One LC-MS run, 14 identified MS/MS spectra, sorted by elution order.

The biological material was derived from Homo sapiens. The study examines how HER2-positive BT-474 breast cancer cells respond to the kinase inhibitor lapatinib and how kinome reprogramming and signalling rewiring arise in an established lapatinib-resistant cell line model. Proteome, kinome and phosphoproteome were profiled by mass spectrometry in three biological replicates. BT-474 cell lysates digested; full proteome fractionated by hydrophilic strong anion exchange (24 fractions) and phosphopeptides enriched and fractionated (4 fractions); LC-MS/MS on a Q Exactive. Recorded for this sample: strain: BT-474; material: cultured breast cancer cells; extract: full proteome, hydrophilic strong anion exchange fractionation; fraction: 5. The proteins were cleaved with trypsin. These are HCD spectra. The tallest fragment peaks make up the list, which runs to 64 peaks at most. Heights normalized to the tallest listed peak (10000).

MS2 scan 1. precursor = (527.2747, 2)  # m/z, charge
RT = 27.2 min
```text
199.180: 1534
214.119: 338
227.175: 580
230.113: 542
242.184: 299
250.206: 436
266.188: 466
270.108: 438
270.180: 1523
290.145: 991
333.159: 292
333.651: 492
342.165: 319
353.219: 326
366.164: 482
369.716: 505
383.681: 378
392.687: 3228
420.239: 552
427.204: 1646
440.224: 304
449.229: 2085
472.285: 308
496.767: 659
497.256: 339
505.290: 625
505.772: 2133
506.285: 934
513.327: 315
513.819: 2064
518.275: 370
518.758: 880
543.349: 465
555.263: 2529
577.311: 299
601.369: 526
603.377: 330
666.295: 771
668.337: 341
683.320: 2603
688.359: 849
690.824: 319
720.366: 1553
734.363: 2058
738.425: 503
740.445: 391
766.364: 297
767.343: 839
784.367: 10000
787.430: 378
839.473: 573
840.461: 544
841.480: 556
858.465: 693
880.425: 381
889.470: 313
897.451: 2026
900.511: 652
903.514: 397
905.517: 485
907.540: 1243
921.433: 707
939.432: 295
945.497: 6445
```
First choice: (carb)-LITQQHDR (confidence 99%)
PTMs: carbamylation on the N-terminus
Elemental formula: C43H72N16O15
Monoisotopic mass: 1052.5363 Da
Cleavages seen: 6 of 7
Observed mass: 1052.535 Da
Peak assignments: y6 (784.367); y6++ (392.687); y5 (683.320); y4 (555.263); y7++ (449.229); y7 (897.451); y3 (427.204); b2 (270.180); y2 (290.145); precursor-NH3++ (518.758); y6-NH3 (767.343); y5-NH3 (666.295); internal TQ (230.113); y5-NH3++ (333.651); y7-NH3 (880.425); y6-H2O++ (383.681); b3-H2O (353.219); y5++ (342.165); a2 (242.184); y6-H2O (766.364); y5-H2O++ (333.159)

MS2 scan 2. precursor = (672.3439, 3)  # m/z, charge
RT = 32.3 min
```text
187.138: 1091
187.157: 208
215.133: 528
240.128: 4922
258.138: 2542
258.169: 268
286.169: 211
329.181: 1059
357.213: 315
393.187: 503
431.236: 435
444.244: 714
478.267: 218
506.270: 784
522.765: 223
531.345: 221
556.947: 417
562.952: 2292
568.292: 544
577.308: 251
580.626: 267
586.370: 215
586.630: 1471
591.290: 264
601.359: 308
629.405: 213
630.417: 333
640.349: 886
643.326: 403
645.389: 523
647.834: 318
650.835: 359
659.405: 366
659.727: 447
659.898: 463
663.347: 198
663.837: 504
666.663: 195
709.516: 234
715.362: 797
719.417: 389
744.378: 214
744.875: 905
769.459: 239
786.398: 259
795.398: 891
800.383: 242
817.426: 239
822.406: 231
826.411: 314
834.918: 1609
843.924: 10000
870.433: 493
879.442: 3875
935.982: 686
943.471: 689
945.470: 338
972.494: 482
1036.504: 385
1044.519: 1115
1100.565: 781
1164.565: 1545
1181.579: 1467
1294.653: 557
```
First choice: (carb)-TIAPTGHLHTVEFHQQR (confidence 99%)
PTMs: carbamylation on the N-terminus
Elemental formula: C88H135N29O26
Monoisotopic mass: 2014.0133 Da
Cleavages seen: 12 of 16
Observed mass: 2014.010 Da
Peak assignments: y14++ (843.924); y15++ (879.442); y14+++ (562.952); y14-H2O++ (834.918); y15+++ (586.630); y9 (1181.579); y8 (1044.519); b3 (329.181); y12++ (744.875); y13++ (795.398); y5 (715.362); internal PTGHL (506.270); y7 (943.471); y16++ (935.982); y10 (1294.653); y4 (568.292); internal PTGH (393.187); y15-H2O++ (870.433); y3 (431.236); internal PTGHLH (643.326); b12++ (650.835); y10++ (647.834); y9++ (591.290); y13-H2O++ (786.398); b11-H2O++ (577.308); y8++ (522.765); precursor-NH3+++ (666.663)

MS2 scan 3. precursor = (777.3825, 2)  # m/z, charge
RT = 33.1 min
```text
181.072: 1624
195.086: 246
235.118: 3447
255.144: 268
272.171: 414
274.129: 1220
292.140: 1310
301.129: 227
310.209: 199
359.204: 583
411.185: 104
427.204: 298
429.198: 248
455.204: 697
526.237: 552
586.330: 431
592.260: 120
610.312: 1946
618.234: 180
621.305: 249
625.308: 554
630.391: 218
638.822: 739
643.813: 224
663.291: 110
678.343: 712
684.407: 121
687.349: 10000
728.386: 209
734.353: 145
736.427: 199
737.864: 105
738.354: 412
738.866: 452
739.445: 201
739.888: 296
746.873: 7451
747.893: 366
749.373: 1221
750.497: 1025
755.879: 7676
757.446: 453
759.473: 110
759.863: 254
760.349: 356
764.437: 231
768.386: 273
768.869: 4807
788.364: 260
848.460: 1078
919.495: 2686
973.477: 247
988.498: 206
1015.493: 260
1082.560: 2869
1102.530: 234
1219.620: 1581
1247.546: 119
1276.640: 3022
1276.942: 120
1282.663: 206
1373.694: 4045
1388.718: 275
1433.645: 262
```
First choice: (carb)-HPGHYAVYNLSPR (confidence 99%)
PTMs: carbamylation on the N-terminus
Elemental formula: C70H100N22O19
Monoisotopic mass: 1552.7535 Da
Cleavages seen: 9 of 12
Observed mass: 1552.750 Da
Peak assignments: y12++ (687.349); precursor-NH3++ (768.869); y12 (1373.694); y11 (1276.640); y9 (1082.560); y8 (919.495); y10++ (610.312); b1 (181.072); y10 (1219.620); internal PGH (292.140); y7 (848.460); y11++ (638.822); y12-H2O++ (678.343); internal PGHY (455.204); y3 (359.204); internal PGHYAV (625.308); internal PGHYA (526.237); y5 (586.330); y2 (272.171); y2-NH3 (255.144); internal GH (195.086); internal HY (301.129)

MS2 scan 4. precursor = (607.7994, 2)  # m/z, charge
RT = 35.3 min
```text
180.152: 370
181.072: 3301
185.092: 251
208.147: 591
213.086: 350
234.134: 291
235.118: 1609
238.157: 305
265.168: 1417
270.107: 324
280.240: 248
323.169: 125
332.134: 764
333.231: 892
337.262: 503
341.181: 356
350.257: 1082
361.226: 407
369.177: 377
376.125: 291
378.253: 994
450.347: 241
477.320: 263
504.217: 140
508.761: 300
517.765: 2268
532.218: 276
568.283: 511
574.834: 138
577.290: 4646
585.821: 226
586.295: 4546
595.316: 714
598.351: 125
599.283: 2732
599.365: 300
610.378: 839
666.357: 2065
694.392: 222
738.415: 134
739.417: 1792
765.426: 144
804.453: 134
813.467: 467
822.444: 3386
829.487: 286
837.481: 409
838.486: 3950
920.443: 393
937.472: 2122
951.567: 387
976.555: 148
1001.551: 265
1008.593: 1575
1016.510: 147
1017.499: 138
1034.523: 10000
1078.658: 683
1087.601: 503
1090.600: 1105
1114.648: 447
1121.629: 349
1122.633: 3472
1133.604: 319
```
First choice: (carb)-HPDGVASVSFR (confidence 99%)
PTMs: carbamylation on the N-terminus
Elemental formula: C52H79N17O17
Monoisotopic mass: 1213.5840 Da
Cleavages seen: 6 of 10
Observed mass: 1213.584 Da
Peak assignments: y10 (1034.523); y8 (822.444); b1 (181.072); precursor-NH3++ (599.283); y10++ (517.765); y9 (937.472); y6 (666.357); y5 (595.316); y9-NH3 (920.443); internal PDGV (369.177); internal PD (213.086); internal PDG (270.107); y10-H2O++ (508.761); internal PD-CO (185.092); y10-H2O (1016.510); y7 (765.426); y10-NH3 (1017.499)

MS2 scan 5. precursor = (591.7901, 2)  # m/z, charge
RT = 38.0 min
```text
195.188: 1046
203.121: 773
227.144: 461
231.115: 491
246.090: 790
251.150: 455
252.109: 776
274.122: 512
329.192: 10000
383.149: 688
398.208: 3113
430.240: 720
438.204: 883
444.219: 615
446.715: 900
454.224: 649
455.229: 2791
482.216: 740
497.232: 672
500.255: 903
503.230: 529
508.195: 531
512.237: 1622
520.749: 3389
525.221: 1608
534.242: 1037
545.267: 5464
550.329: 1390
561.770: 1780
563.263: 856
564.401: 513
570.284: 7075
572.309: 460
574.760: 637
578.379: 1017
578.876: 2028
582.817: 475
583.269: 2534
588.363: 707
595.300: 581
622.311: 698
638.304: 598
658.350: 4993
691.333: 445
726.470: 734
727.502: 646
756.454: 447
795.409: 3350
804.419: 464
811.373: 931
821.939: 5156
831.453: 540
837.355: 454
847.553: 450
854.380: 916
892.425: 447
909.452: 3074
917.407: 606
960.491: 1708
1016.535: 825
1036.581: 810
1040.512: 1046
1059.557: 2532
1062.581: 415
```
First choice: (carb)-VMNHITDGPR (confidence 99%)
PTMs: carbamylation on the N-terminus
Elemental formula: C48H79N17O16S
Monoisotopic mass: 1181.5611 Da
Cleavages seen: 7 of 9
Observed mass: 1181.566 Da
Peak assignments: y3 (329.192); y5 (545.267); y6 (658.350); y9++ (520.749); y7 (795.409); y7++ (398.208); y8 (909.452); y8++ (455.229); precursor-NH3++ (583.269); y9-NH3++ (512.237); b4 (525.221); b7 (854.380); y8-NH3++ (446.715); internal MN (246.090); internal NH (252.109); internal MNH (383.149); a4 (497.232); y4 (444.219); b5 (638.304); b4-NH3 (508.195); b2 (274.122); internal HI (251.150); b7-NH3 (837.355); y8-NH3 (892.425)

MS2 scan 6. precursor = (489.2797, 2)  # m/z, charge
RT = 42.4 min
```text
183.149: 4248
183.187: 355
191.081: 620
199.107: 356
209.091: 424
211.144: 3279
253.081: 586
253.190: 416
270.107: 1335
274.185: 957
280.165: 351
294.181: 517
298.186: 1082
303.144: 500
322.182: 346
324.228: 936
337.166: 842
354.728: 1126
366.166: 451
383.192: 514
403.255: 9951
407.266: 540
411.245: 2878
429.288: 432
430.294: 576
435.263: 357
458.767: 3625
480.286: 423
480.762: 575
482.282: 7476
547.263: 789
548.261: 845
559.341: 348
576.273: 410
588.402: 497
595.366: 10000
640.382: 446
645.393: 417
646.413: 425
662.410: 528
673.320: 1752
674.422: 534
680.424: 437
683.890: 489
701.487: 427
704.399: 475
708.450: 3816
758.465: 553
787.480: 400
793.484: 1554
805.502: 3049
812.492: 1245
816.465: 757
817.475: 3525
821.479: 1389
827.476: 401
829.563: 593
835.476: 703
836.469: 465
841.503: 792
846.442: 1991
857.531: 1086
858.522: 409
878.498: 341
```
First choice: (carb)-EPLLAHVR (confidence 99%)
PTMs: carbamylation on the N-terminus
Elemental formula: C43H72N14O12
Monoisotopic mass: 976.5454 Da
Cleavages seen: 6 of 7
Observed mass: 976.545 Da
Peak assignments: y5 (595.366); y7++ (403.255); y4 (482.282); internal PL-CO (183.149); y6 (708.450); internal PL (211.144); y7 (805.502); y3 (411.245); b2 (270.107); y6++ (354.728); y5++ (298.186); y2 (274.185); internal PLL (324.228); precursor-NH3++ (480.762); b3 (383.192)

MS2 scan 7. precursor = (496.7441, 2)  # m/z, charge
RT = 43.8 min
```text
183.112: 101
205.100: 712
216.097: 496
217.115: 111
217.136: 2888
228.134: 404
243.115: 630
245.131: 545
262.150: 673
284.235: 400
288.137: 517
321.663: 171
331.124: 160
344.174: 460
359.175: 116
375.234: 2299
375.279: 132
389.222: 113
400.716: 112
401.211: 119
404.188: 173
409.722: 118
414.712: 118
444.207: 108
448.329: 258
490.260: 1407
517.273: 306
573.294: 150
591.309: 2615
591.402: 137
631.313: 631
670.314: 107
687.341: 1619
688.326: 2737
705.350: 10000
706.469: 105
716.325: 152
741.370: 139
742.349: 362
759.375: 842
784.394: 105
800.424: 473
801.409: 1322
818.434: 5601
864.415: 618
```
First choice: (carb)-MINTDLSR (confidence 99%)
PTMs: carbamylation on the N-terminus
Elemental formula: C39H69N13O15S
Monoisotopic mass: 991.4757 Da
Cleavages seen: 6 of 7
Observed mass: 991.474 Da
Peak assignments: y6 (705.350); y7 (818.434); y6-NH3 (688.326); y5 (591.309); y3 (375.234); y6-H2O (687.341); y4 (490.260); y7-NH3 (801.409); y2 (262.150); b2 (288.137); internal NT (216.097); y7-H2O (800.424); y6-H2O++ (344.174); internal IN (228.134); internal NTD (331.124); y5-H2O (573.294); y7-NH3++ (401.211); y7++ (409.722); y7-H2O++ (400.716); internal INTD (444.207)

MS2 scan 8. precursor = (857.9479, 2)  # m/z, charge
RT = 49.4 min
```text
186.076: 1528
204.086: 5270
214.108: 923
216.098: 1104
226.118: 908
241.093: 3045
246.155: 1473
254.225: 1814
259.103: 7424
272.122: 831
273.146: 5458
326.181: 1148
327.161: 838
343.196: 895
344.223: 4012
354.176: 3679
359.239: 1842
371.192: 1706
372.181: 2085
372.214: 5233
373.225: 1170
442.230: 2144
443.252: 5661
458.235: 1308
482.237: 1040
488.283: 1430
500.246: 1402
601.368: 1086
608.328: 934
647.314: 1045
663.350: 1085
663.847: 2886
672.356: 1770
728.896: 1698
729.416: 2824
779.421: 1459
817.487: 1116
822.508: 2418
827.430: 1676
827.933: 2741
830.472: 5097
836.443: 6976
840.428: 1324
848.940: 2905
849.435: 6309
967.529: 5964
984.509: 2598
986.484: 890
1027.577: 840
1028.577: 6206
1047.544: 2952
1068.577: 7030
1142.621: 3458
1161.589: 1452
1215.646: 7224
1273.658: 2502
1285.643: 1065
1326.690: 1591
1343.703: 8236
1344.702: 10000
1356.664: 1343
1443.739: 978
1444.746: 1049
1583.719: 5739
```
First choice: (carb)-NTIQFTHTQIEAIR (confidence 99%)
PTMs: carbamylation on the N-terminus
Elemental formula: C74H119N23O24
Monoisotopic mass: 1713.8798 Da
Cleavages seen: 10 of 13
Observed mass: 1713.881 Da
Peak assignments: y11 isotope (1344.702); y11 (1343.703); b2 (259.103); y10 (1215.646); y9 (1068.577); precursor-NH3++ (849.435); y8 (967.529); y7 (830.472); b3-H2O (354.176); b2-H2O (241.093); precursor-H2O++ (848.940); y11-NH3++ (663.847); internal QIEA (442.230); y3 (359.239); y11++ (672.356); internal QIE (371.192); y12++ (728.896); y13++ (779.421); y4 (488.283); b4 (500.246); y5 (601.368); y11-H2O++ (663.350); b5 (647.314); b4-H2O (482.237); y10++ (608.328); internal TIQ (343.196)

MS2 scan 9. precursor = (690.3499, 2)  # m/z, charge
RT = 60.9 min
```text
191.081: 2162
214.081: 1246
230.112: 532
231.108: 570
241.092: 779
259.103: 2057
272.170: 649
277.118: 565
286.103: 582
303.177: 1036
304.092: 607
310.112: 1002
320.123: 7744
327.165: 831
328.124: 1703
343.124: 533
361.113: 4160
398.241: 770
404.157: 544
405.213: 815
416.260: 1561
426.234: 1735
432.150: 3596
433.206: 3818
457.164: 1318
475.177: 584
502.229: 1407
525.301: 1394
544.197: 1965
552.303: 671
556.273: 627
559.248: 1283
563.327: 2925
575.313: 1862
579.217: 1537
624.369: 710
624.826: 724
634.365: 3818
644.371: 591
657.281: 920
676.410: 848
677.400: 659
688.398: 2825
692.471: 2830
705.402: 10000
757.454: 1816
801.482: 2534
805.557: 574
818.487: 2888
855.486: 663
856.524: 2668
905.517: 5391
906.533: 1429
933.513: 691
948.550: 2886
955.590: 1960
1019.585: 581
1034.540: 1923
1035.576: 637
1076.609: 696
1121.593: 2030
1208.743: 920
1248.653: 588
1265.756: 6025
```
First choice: (carb)-AGSSESIAAFIQR (confidence 99%)
PTMs: carbamylation on the N-terminus
Elemental formula: C58H94N18O21
Monoisotopic mass: 1378.6841 Da
Cleavages seen: 8 of 12
Observed mass: 1378.685 Da
Peak assignments: y6 (705.402); y8 (905.517); y5 (634.365); y4 (563.327); y7 (818.487); b3 (259.103); y10 (1121.593); b6-H2O (544.197); b4-H2O (328.124); y3 (416.260); b5-H2O (457.164); y2 (303.177); b7-H2O (657.281); b3-H2O (241.092); b5 (475.177); a3 (231.108)

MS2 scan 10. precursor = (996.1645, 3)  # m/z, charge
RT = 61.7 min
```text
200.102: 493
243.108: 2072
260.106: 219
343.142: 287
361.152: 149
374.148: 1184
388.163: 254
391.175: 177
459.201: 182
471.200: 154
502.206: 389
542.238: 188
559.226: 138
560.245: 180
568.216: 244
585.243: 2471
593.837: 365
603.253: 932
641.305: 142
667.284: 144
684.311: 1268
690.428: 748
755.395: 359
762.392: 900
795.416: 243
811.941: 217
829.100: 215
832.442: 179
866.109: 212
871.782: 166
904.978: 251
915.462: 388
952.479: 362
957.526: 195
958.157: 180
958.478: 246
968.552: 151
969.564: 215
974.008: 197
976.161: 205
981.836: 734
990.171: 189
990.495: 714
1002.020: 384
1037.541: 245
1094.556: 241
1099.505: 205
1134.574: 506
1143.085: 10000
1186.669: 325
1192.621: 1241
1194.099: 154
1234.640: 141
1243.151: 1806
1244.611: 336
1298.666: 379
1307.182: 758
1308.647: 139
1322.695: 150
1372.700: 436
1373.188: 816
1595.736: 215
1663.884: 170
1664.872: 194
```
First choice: (carb)-AQMQTVPNAGHWIHADRPQDFIAAIR (confidence 99%)
PTMs: carbamylation on the N-terminus
Elemental formula: C131H200N42O37S
Monoisotopic mass: 2985.4780 Da
Cleavages seen: 13 of 25
Observed mass: 2985.472 Da
Peak assignments: y20++ (1143.085); b5-H2O (585.243); b2 (243.108); y22++ (1243.151); b6-H2O (684.311); y21++ (1192.621); b3 (374.148); b5 (603.253); y23++ (1307.182); y6 (690.428); precursor-NH3+++ (990.495); y20-NH3++ (1134.574); y24++ (1372.700); b4 (502.206); y24+++ (915.462); y17++ (1002.020); y23-NH3++ (1298.666); y10++ (593.837); y13++ (755.395); y10 (1186.669); internal MQT-H2O (343.142); internal QMQ (388.163); y15++ (904.978); y18++ (1037.541); y19++ (1094.556); internal QM (260.106); y14++ (811.941); precursor-H2O+++ (990.171); y23+++ (871.782); internal MQT (361.152); y22-NH3++ (1234.640)

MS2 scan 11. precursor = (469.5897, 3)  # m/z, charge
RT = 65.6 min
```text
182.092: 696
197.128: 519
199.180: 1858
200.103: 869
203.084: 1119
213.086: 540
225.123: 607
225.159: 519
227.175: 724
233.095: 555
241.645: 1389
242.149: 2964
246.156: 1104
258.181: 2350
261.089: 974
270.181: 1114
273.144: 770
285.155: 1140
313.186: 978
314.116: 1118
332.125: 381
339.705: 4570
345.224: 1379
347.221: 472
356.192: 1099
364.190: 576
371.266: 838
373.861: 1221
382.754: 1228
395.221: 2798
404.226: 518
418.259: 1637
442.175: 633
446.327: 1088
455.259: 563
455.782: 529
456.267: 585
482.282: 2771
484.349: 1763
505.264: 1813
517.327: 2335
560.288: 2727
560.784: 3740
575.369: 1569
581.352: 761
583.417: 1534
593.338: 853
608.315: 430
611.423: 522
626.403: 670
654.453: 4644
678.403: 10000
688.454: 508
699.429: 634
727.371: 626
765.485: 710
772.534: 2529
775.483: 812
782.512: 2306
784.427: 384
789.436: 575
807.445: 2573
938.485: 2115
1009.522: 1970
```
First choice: (carb)-LLQAMEPVHVAR (confidence 99%)
PTMs: carbamylation on the N-terminus
Elemental formula: C61H103N19O17S
Monoisotopic mass: 1405.7500 Da
Cleavages seen: 9 of 11
Observed mass: 1405.747 Da
Peak assignments: y6 (678.403); y6++ (339.705); y10-NH3++ (560.784); internal LQ (242.149); y7-H2O++ (395.221); y4 (482.282); y10-H2O++ (560.288); y7 (807.445); y8 (938.485); y9 (1009.522); y9++ (505.264); y4++ (241.645); y3 (345.224); internal AM (203.084); internal AME-H2O (314.116); b2 (270.181); y2 (246.156); internal LQA (313.186); internal ME (261.089); internal QA (200.103); y5 (581.352); y7-H2O (789.436); internal ME-CO (233.095); internal PV (197.128); y7++ (404.226); b11-NH3++ (608.315); internal AME (332.125)

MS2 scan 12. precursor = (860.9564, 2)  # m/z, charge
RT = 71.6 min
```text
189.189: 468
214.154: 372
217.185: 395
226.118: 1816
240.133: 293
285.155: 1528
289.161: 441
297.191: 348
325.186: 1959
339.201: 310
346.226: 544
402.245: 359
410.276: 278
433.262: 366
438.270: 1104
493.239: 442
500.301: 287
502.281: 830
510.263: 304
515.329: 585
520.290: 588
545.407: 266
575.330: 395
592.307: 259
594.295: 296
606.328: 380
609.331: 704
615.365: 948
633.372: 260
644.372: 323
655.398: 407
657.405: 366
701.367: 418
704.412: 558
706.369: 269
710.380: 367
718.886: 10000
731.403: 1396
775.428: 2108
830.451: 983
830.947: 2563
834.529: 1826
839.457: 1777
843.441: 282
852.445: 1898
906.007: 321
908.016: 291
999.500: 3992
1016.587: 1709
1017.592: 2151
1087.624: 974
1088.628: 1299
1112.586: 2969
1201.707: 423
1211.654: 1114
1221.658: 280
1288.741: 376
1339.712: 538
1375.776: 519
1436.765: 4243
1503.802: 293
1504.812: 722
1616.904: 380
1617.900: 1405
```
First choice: (carb)-QLPQVLHMSELLNR (confidence 99%)
PTMs: carbamylation on the N-terminus
Elemental formula: C74H125N23O22S
Monoisotopic mass: 1719.9090 Da
Cleavages seen: 11 of 13
Observed mass: 1719.898 Da
Peak assignments: y12++ (718.886); y12 (1436.765); y8 (999.500); y9 (1112.586); y13++ (775.428); internal PQV (325.186); precursor-NH3++ (852.445); internal PQ (226.118); b2 (285.155); y6 (731.403); y10 (1211.654); internal LPQV (438.270); b5 (609.331); y4 (515.329); b6-H2O (704.412); y11 (1339.712); b4-NH3 (493.239); y2 (289.161); internal PQVLH (575.330); y10++ (606.328); y12-NH3++ (710.380); y3 (402.245); y5 (644.372); internal LPQ (339.201); b4 (510.263); internal PQVLHM (706.369); b5-NH3 (592.307)

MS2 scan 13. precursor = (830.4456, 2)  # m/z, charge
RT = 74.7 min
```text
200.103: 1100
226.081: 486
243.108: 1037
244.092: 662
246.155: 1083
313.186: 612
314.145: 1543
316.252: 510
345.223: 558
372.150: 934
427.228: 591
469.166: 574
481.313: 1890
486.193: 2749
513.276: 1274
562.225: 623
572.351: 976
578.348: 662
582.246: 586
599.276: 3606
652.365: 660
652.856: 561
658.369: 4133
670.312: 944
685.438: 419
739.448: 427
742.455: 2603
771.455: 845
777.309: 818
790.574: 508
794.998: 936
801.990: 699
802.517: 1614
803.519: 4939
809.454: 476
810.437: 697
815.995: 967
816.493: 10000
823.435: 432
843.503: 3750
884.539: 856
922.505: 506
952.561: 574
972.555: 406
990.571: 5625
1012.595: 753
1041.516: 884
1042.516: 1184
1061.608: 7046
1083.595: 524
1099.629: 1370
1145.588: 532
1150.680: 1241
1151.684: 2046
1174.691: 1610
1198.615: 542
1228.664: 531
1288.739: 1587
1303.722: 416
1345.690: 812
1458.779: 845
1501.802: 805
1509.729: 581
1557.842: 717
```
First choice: (carb)-EAQNLAFTGLNLVAR (confidence 99%)
PTMs: carbamylation on the N-terminus
Elemental formula: C72H118N22O23
Monoisotopic mass: 1658.8740 Da
Cleavages seen: 11 of 14
Observed mass: 1658.877 Da
Peak assignments: y10 (1061.608); y9 (990.571); y8 (843.503); b5 (599.276); b4 (486.193); y7 (742.455); y11 (1174.691); y12 (1288.739); internal AQN (314.145); internal AQ (200.103); y2 (246.155); internal QN (243.108); y5 (572.351); b6 (670.312); b3 (372.150); b2 (244.092); internal AQNL (427.228); b5-NH3 (582.246); b4-NH3 (469.166); y3 (345.223); b2-H2O (226.081); y6 (685.438); y9-H2O (972.555)

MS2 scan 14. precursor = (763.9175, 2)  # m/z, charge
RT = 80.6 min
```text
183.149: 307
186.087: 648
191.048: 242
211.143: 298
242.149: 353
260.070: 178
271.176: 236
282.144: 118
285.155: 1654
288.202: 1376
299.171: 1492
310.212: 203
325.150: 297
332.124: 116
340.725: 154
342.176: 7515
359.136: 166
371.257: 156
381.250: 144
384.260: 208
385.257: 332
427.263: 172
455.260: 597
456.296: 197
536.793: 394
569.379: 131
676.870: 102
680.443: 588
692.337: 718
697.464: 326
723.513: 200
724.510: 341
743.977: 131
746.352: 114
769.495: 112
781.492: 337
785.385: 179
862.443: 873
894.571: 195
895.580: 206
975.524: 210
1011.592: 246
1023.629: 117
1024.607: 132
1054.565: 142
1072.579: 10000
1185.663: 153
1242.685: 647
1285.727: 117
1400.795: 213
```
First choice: (carb)-LQGLPIVAGTMDIR (confidence 99%)
PTMs: carbamylation on the N-terminus
Elemental formula: C66H115N19O20S
Monoisotopic mass: 1525.8286 Da
Cleavages seen: 7 of 13
Observed mass: 1525.820 Da
Peak assignments: y10 (1072.579); b3 (342.176); b2 (285.155); internal QGL (299.171); y2 (288.202); y8 (862.443); y6 (692.337); internal QG (186.087); y12 (1242.685); b4 (455.260); y10++ (536.793); internal LP-CO (183.149); internal LP (211.143); b3-NH3 (325.150); y2-NH3 (271.176); y9 (975.524); internal PIV (310.212); a4 (427.263); y11 (1185.663); internal GLPI (381.250); y10-H2O (1054.565); y7-NH3 (746.352); y13-H2O++ (676.870)